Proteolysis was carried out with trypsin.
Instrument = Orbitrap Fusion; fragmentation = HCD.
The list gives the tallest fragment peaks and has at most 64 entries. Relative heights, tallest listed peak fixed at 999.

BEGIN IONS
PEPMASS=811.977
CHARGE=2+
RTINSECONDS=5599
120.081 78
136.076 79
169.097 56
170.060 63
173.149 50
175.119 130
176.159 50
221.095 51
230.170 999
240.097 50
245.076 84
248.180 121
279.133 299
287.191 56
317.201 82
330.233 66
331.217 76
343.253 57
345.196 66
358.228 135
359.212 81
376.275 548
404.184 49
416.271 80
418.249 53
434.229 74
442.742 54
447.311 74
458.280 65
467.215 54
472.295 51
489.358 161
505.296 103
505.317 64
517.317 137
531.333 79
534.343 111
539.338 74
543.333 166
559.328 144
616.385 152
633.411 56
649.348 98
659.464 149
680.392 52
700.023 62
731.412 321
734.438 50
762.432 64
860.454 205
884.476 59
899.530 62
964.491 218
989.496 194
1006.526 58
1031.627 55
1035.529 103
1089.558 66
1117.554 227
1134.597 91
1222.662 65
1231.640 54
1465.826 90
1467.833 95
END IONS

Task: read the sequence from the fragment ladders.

Converting the precursor at m/z 811.977 (2+) to neutral mass gives 1621.939 Da.

y series, reading in from the C-terminus, initial value water plus a proton (19.018):
y1 376.275: +357.257 = K(+229.16)
y2 489.358: +113.083 = L/I
y4 659.464: +170.106 = possibly A + V, or G + L/I (order not shown)
y? 1031.627: +372.163 = possibly W + W
Between the last y ion and the whole peptide (MH+): 591.32 = an open gap

b ions in order from the N-terminus, measured from a proton (1.007):
b1 287.191: +286.184 = G with the terminal +229.16
b2 358.228: +71.037 = A
b3 505.296: +147.068 = F
b5 649.348: +144.052 = possibly G + S (order not shown)
b6 762.432: +113.084 = L/I
b8 964.491: +202.059 = possibly A + M, or C + V, or D + S (order not shown)
b9 1035.529: +71.038 = A
b10 1134.597: +99.068 = V
MH+ minus water minus the last b ion: 470.34 = possibly K(+229.16) + L/I (order not shown)

Joining the ladders at b 505.296 and y 1031.627: 87.03 = S
Joining the ladders at b 649.348 and y 1031.627: 57.02 = G

Putting the steps together: [TMT6plex]-GAFSGL(202.059 Da)AVLK[TMT6plex]. This is not a full sequence. Mass does not tell L from I, so L stands for either.

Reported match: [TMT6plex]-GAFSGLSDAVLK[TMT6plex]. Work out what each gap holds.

The gap of 202.059 is SD, calculated 202.059.
The whole peptide comes to 1621.945 Da, against 1621.939 measured.

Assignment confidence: 99%
Annotated peaks:
ion	m/z
immonium F	120.08
whole tag	230.17
b1	287.19
a2	330.23
b2	358.23
y1	376.28
y2	489.36
b3	505.30
b5	649.35
y4	659.46
a6	734.44
b6	762.43
b8	964.49
y8	1031.63
b9	1035.53
b10	1134.60